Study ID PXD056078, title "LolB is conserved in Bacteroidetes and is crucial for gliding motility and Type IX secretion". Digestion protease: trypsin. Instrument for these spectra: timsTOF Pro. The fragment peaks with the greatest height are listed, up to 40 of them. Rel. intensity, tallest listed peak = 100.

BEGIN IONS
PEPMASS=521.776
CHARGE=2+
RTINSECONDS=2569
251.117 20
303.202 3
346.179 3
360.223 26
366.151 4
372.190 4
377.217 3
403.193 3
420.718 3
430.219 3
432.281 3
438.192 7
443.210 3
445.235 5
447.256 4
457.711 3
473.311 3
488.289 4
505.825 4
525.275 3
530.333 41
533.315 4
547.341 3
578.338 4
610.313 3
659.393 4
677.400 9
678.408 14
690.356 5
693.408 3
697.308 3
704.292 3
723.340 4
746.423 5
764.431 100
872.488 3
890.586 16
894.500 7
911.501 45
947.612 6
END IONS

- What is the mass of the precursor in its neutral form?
  Using (m/z − 1.00728) × 2, the mass is 1041.537 Da.

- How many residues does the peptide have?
  The peptide is 10 residues long.

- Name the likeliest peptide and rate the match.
  - MFSFGIGVGK | 0.99

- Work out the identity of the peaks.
  y8 at 764.431 | y9 at 911.501 | y6 at 530.333 | y4 at 360.223 | a2 at 251.117 | y7 at 677.400 | y8-H2O at 746.423 | b3 at 366.151 | y9-H2O++ at 447.256 | y5 at 473.311 | y3 at 303.202

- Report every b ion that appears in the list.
  b3.

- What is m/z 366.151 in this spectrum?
  At m/z 366.151: b3, corresponding to the first 3 residues (MFS), charge 1+.